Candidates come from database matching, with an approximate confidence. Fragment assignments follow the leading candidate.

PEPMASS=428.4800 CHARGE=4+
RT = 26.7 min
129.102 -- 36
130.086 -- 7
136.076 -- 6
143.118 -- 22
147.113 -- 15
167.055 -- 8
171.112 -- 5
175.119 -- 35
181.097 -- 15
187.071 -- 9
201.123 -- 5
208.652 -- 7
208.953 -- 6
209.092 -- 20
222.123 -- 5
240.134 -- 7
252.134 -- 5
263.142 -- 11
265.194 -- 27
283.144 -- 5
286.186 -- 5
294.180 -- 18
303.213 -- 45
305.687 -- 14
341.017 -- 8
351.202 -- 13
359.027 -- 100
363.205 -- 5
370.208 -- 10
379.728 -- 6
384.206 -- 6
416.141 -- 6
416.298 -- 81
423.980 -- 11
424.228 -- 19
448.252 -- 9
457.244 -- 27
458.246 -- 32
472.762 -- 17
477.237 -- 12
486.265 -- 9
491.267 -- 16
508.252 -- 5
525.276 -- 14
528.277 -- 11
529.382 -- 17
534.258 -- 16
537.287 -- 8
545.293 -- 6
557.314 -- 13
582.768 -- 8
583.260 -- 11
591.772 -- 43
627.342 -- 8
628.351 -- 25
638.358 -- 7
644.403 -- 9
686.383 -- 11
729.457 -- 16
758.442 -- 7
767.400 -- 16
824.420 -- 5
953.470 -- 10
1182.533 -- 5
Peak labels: 175.119 -> y1; 187.071 -> int EG; 208.652 -> y3(2+); 222.123 -> b2-18; 240.134 -> b2; 263.142 -> b4(2+); 265.194 -> y4(2+); 286.186 -> y2-17; 303.213 -> y2; 379.728 -> y6(2+); 384.206 -> b6(2+); 416.141 -> int GEND; 416.298 -> y3; 423.980 -> parent-18(4+); 424.228 -> parent-17(4+); 448.252 -> y11(3+); 472.762 -> y8(2+); 477.237 -> b8(2+); 491.267 -> y12(3+); 508.252 -> b4-17; 525.276 -> b4; 528.277 -> y9-18(2+); 529.382 -> y4; 534.258 -> b9(2+); 537.287 -> y9(2+); 582.768 -> b10-18(2+); 583.260 -> b10-17(2+); 591.772 -> b10(2+); 638.358 -> b5; 644.403 -> y5; 758.442 -> y6; 767.400 -> b6; 824.420 -> b7; 953.470 -> b8; 1182.533 -> b10
What it could be:
  [Gln->pyro-Glu]-QKERLEGENDLLKR	90%
Mods: cyclisation to pyroglutamate on the N-terminus
Source protein: Calcium-binding and coiled-coil domain-containing protein 2 (CALCOCO2, Q13137)
Measured neutral mass: 1709.891 Da
Order not shown by the fragments: Q1-K2

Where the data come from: Origin (species): Homo sapiens. Protease: trypsin. MS/MS fragmentation: HCD.